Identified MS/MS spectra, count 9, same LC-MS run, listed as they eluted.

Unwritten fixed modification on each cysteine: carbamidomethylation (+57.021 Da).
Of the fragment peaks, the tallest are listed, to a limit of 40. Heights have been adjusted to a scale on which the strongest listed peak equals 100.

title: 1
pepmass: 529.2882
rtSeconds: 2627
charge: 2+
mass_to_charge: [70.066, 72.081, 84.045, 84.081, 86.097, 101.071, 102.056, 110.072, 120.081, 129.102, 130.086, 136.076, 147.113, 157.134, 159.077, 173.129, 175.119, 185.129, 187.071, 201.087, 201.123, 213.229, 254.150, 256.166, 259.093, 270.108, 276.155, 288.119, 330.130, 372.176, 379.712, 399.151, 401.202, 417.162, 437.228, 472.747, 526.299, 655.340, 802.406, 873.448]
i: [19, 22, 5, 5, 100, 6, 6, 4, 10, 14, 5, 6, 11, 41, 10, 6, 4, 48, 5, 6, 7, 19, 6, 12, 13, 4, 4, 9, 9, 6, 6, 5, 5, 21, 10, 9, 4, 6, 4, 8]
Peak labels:
ion	m/z
y1 +K	147.113
y2 +E	276.155
y4 +HL	526.299
y5 +E	655.340
y6 +F	802.406
y7 +A	873.448
y7++	437.228
y8++ +A	472.747
b2 +LA	185.129
b3 +A	256.166
y1-H2O	129.102
y1-NH3	130.086
a2	157.134
immonium E-H2O	84.045
immonium K-NH3	84.081
immonium L/I	86.097
immonium E	102.056
immonium H	110.072
immonium F	120.081
Proposed peptides:
* LAAFEHLEK (0.99)

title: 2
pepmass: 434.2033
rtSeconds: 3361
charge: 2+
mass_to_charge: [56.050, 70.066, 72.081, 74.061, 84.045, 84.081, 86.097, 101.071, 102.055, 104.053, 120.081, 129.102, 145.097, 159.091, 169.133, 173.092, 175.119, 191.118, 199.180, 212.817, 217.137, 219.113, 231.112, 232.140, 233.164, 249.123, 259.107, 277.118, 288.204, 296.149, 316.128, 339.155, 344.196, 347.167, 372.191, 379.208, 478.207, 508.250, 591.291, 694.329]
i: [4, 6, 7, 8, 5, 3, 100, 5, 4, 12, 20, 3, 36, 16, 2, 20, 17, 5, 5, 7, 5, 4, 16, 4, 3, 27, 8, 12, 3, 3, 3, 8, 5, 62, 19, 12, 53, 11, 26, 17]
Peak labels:
ion	m/z
y1 +R	175.119
y3 +GD	347.167
y4 +M	478.207
y5 +L	591.291
y5++	296.149
b2 +EF	277.118
b2-H2O	259.107
b3-H2O	372.191
a1	102.055
a2	249.123
immonium E-H2O	84.045
immonium L/I	86.097
immonium M	104.053
immonium F	120.081
Proposed peptides:
* EFLMGDR (0.95)

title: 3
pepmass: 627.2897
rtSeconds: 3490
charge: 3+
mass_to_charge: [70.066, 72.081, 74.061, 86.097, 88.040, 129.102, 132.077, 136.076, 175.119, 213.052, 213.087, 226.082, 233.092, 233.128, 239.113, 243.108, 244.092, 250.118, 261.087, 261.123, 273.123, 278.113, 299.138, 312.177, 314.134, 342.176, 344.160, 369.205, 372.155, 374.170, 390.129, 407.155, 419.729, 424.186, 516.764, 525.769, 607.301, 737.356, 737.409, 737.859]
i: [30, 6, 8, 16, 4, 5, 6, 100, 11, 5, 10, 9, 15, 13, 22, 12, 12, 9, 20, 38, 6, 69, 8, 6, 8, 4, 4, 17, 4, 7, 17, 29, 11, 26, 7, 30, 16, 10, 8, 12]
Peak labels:
ion	m/z
y1 +R	175.119
y2 +H	312.177
y6	737.409
y6++	369.205
y7++ +T	419.729
y9++ +PD	525.769
y10++ +Y	607.301
y12++ +PY	737.356
b2 +YN	278.113
b3 +E	407.155
y9-H2O++	516.764
b2-NH3	261.087
b3-NH3	390.129
a2	250.118
PD internal	213.087
NE-H2O internal	226.082
PY-CO internal	233.128
NE internal	244.092
PY internal	261.123
PDT internal	314.134
PYY internal	424.186
immonium P	70.066
immonium T	74.061
immonium L/I	86.097
immonium D	88.040
immonium Y	136.076
y12++ iso1	737.859
Proposed peptides:
* YNEPYYPDTPTNLHR (0.99)

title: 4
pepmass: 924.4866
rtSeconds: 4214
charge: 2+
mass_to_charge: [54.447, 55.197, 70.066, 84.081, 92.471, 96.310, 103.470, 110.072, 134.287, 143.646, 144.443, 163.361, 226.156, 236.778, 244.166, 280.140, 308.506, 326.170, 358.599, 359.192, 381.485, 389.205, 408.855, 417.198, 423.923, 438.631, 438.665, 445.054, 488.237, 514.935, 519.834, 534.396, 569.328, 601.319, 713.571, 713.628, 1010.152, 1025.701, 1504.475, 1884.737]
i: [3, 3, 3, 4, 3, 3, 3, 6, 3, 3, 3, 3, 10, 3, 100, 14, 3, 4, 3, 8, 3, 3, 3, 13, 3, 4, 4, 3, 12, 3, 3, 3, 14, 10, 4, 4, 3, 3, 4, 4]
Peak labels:
ion	m/z
y2 +PK	244.166
y3 +D	359.192
y5 +PI	569.328
b3 +AAH	280.140
b4 +H	417.198
b5 +A	488.237
b6 +I	601.319
y2-H2O	226.156
a4	389.205
PID internal	326.170
immonium P	70.066
immonium K-NH3	84.081
immonium H	110.072
Proposed peptides:
* AAHHAISTLFTEPIDPK (0.90)

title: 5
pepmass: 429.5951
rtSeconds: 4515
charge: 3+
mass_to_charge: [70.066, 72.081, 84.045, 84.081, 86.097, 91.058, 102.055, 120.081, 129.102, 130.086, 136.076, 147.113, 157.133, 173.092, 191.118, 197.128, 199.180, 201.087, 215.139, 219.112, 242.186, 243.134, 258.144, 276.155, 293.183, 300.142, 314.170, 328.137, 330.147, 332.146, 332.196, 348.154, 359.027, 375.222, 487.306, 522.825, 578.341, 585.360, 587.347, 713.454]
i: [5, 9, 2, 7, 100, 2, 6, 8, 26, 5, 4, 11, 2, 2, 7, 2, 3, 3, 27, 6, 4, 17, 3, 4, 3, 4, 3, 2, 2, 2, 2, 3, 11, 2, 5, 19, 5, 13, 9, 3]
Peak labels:
ion	m/z
y1 +K	147.113
y2 +E	276.155
y3 +V	375.222
y5 +PL	585.360
y5++	293.183
y6 +K	713.454
y8++ +FL	487.306
y9++ +A	522.825
y10++ +E	587.347
b2 +LE	243.134
b3 +A	314.170
y1-H2O	129.102
y1-NH3	130.086
y2-H2O	258.144
y10-H2O++	578.341
a2	215.139
EA-CO internal	173.092
AF-CO internal	191.118
EA internal	201.087
AF internal	219.112
LK internal	242.186
EAF-H2O internal	330.147
AFL internal	332.196
EAF internal	348.154
immonium P	70.066
immonium V	72.081
immonium E-H2O	84.045
immonium K-NH3	84.081
immonium L/I	86.097
immonium E	102.055
immonium F	120.081
Proposed peptides:
* LEAFLKPLVEK (0.99)

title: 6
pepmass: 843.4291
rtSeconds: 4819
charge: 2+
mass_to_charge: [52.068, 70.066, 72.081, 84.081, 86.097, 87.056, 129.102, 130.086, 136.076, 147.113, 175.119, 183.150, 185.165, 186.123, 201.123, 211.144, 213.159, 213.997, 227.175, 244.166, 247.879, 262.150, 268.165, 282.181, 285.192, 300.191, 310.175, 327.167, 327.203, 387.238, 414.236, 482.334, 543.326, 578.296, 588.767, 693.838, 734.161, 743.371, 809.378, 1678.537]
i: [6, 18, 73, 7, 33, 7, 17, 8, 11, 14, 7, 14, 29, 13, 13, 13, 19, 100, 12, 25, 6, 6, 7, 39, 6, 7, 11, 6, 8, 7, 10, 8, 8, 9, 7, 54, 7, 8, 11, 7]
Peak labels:
ion	m/z
y1 +K	147.113
y2 +P	244.166
y7	809.378
y10++ +GFY	588.767
y12++ +PL	693.838
y13++ +V	743.371
b2 +LS	201.123
b3 +V	300.191
y1-H2O	129.102
y1-NH3	130.086
b3-H2O	282.181
PL-CO internal	183.150
PL internal	211.144
PLG internal	268.165
PLGFY internal	578.296
immonium P	70.066
immonium V	72.081
immonium K-NH3	84.081
immonium L/I	86.097
immonium Y	136.076
Proposed peptides:
* LSVPLGFYPSHDEPK (0.90)

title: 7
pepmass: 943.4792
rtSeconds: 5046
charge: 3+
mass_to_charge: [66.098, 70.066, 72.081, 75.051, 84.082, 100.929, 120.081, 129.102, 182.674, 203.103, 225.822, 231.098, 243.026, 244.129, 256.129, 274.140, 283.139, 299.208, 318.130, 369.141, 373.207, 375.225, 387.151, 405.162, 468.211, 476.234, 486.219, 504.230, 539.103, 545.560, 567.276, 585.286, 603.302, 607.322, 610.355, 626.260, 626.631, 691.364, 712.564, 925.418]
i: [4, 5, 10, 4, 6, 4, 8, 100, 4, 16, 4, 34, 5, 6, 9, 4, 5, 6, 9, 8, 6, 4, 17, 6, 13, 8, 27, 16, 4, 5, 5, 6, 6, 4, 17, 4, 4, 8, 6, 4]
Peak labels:
ion	m/z
y11++	607.322
y13++ +PA	691.364
b2 +TE	231.098
b3 +S	318.130
b4 +S	405.162
b5 +V	504.230
b6 +V	603.302
y1-H2O	129.102
b4-H2O	387.151
b5-H2O	486.219
b6-H2O	585.286
a2	203.103
a5	476.234
SSV-H2O internal	256.129
SSV internal	274.140
PAN internal	283.139
SSVV internal	373.207
immonium P	70.066
immonium V	72.081
immonium K-NH3	84.082
immonium F	120.081
Proposed peptides:
* TESSVVQENGVVFAPANPTLHSAQFAK (0.90)

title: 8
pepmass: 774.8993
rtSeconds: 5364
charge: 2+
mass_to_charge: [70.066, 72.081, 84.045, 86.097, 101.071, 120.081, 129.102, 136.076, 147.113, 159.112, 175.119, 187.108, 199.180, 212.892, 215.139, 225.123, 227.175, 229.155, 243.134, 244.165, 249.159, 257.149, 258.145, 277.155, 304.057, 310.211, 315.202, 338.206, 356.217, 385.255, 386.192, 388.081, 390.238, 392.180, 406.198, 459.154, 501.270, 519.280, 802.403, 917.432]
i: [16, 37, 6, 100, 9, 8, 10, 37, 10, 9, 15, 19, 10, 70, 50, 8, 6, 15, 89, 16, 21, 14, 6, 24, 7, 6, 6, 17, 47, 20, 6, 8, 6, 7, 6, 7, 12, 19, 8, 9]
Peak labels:
ion	m/z
y1 +R	175.119
y3 +PL	385.255
y7	802.403
y8 +D	917.432
b2 +EI	243.134
b3 +I	356.217
b4 +Y	519.280
b2-H2O	225.123
b3-H2O	338.206
b4-H2O	501.270
a2	215.139
II-CO internal	199.180
II internal	227.175
IY-CO internal	249.159
IY internal	277.155
IIY internal	390.238
YLD internal	392.180
immonium P	70.066
immonium E-H2O	84.045
immonium L/I	86.097
immonium Y	136.076
Proposed peptides:
* EIIYLDSDNTPLR (0.99)

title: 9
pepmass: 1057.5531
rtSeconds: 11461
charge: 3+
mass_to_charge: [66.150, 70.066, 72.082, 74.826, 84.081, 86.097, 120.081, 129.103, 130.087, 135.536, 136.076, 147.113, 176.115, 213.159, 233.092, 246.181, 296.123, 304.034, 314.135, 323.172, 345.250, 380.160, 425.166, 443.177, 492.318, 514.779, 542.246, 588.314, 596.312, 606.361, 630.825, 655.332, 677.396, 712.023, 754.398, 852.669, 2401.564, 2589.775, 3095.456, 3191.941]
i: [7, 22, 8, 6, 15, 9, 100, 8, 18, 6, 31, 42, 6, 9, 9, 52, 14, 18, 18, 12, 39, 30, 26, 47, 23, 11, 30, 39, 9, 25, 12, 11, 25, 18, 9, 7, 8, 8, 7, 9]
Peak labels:
ion	m/z
y1 +K	147.113
y2 +V	246.181
y3 +V	345.250
y4 +F	492.318
y5 +N	606.361
y6 +A	677.396
b3 +PPQ	323.172
b6 +PPA	588.314
y1-H2O	129.103
y1-NH3	130.087
VL internal	213.159
PDT-H2O internal	296.123
PDT internal	314.135
PDTE internal	443.177
PDTEV internal	542.246
PDTEVL internal	655.332
immonium P	70.066
immonium V	72.082
immonium K-NH3	84.081
immonium L/I	86.097
immonium F	120.081
immonium Y	136.076
Proposed peptides:
* PPQPPAPPVFYSFPDTEVLVDSLANFVVK (0.90)

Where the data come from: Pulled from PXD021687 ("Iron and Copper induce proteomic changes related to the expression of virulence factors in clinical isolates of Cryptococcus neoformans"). The sample derives from Cryptococcus neoformans VNI. Cells were broken by bead beating in lysis buffer and the cytoplasmic extract was cleaned on a concentrator gel. Proteins were reduced, alkylated and digested in-gel with trypsin. Label-free nanoLC-MS/MS was run on an EASY-nLC1000 with a Q Exactive HF. Recorded for this sample: strain: clinical isolate 2807 (VNI); material: cytoplasmic protein extract of yeast cells; medium: minimal medium. The enzyme used for digestion was trypsin. The spectra were recorded on Q Exactive HF.